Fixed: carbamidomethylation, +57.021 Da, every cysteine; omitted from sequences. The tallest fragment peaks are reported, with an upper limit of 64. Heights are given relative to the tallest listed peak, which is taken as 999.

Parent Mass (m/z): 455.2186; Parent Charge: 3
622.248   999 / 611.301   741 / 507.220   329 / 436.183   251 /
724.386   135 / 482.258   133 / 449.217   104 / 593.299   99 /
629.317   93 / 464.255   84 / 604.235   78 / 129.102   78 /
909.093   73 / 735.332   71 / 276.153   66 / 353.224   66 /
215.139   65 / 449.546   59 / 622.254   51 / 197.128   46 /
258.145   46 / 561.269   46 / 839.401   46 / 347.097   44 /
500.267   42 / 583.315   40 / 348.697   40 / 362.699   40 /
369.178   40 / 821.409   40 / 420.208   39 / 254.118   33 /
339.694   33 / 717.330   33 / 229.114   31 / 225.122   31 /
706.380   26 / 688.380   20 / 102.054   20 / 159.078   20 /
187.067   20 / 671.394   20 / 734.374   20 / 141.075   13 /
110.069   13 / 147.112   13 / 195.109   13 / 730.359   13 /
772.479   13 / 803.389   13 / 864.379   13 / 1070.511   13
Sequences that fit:
* ELKEELDACEK 0.99
Modifications: only the fixed ones
Precursor mass error: +0.2 ppm
Backbone bonds with an ion: 8 of 10
Measured neutral mass: 1362.634 Da
Residues whose order the peaks leave open: E1-L2, K3-E4
Annotated peaks: {"a1": 102.054, "y1-H2O": 129.102, "y1": 147.112, "a2": 215.139, "b2-H2O": 225.122, "y4^2": 254.118, "y2-H2O": 258.145, "y2": 276.153, "b3-H2O": 353.224, "b6-H2O^2": 362.699, "b7-H2O^2": 420.208, "y3": 436.183, "parent-H2O^3": 449.217, "parent-NH3^3": 449.546, "b4-H2O": 482.258, "b4": 500.267, "y4": 507.220, "y9^2": 561.269, "y5-H2O": 604.235, "b5-H2O": 611.301, "y5": 622.248, "b5": 629.317, "y6-H2O": 717.330, "b6-H2O": 724.386, "y6": 735.332, "b7-H2O": 839.401, "y7": 864.379}

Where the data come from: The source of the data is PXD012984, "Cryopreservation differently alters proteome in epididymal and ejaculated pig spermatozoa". Taxonomy: Sus scrofa domesticus. The study compares the proteome of fresh and frozen-thawed boar spermatozoa taken from the cauda epididymis and from the ejaculate of the same boars, which differ in how well they survive freezing. Four sperm sources (fresh and frozen-thawed, epididymal and ejaculated) were quantified by SWATH with three technical replicates each. The sample: material: spermatozoa. Enzymatic digestion was performed using trypsin. Spectra from TripleTOF 5600.